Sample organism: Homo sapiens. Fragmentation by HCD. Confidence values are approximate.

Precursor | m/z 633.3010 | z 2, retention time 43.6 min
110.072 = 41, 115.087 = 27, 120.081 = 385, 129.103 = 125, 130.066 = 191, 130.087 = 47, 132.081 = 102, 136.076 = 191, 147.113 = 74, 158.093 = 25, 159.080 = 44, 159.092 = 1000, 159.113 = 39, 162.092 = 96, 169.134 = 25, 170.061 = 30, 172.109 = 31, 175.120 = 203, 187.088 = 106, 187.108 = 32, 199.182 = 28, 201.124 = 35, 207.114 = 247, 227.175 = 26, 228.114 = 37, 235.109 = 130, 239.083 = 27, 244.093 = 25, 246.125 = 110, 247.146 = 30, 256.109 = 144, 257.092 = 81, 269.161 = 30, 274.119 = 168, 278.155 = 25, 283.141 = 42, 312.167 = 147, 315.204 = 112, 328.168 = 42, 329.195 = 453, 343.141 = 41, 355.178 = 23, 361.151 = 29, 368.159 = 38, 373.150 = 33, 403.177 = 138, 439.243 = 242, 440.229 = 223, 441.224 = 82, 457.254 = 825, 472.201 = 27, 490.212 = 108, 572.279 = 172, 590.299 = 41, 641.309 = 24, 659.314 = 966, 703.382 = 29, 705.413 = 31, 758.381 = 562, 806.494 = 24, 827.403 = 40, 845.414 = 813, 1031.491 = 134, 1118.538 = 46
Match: FSWSVSDQPGR (confidence 99%)
Chemical formula: C56H80N16O18 | Share of listed intensity explained: 80% | Protein match: WD repeat and FYVE domain-containing protein 3 (WDFY3, Q8IZQ1) | Residues: 3435-3445
What each peak is: immonium F = 120.081, y1-NH3 = 158.093, immonium W = 159.092, int SV-CO = 159.113, y1 = 175.120, int SV = 187.108, a2 = 207.114, b2 = 235.109, int DQ = 244.093, int SW-CO = 246.125, int SW-H2O = 256.109, int SW = 274.119, int QPG = 283.141, y3-NH3 = 312.167, y3 = 329.195, int SWS-H2O = 343.141, int SWS = 361.151, b3-H2O = 403.177, y4-H2O = 439.243, y4-NH3 = 440.229, y4 = 457.254, b4-H2O = 490.212, y5 = 572.279, y6-H2O = 641.309, y6 = 659.314, y7 = 758.381, y8-H2O = 827.403, y8 = 845.414, y9 = 1031.491, y10 = 1118.538